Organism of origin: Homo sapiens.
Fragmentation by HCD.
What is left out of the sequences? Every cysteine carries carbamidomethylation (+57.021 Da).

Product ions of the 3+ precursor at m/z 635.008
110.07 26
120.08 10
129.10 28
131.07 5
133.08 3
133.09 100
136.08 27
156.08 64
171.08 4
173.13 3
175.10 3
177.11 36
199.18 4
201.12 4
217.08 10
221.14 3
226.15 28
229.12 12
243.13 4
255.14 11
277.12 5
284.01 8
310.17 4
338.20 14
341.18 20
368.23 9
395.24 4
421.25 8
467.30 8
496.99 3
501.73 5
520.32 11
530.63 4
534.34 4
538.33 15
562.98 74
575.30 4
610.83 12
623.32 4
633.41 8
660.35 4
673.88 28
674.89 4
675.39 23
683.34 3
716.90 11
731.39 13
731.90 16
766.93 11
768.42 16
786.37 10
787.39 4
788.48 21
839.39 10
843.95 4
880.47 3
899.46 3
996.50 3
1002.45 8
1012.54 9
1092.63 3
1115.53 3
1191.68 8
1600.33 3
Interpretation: TDPKDPANYILHAVLVH, confident
Monoisotopic mass: 1901.9999 Da
Intensity explained: 51%
Source protein: Ubiquitin carboxyl-terminal hydrolase 7 (USP7, Q93009)
Taxon: Homo sapiens
Neutral mass: 1902.002 Da
Peaks accounted for: [(110.07, "imm(H)"), (136.08, "imm(Y)"), (156.08, "y1"), (217.08, "b2"), (255.14, "y2"), (338.20, "y6++"), (341.18, "int. DPK"), (368.23, "y3"), (421.25, "int. LHAV"), (467.30, "y4"), (501.73, "b9++"), (530.63, "y14+++"), (538.33, "y5"), (562.98, "y15+++"), (623.32, "int. PKDPAN"), (673.88, "y12++"), (675.39, "y6"), (683.34, "b12++"), (731.39, "y13++"), (731.90, "y13++ M+1"), (788.48, "y7"), (839.39, "b8"), (1002.45, "b9"), (1115.53, "b10")]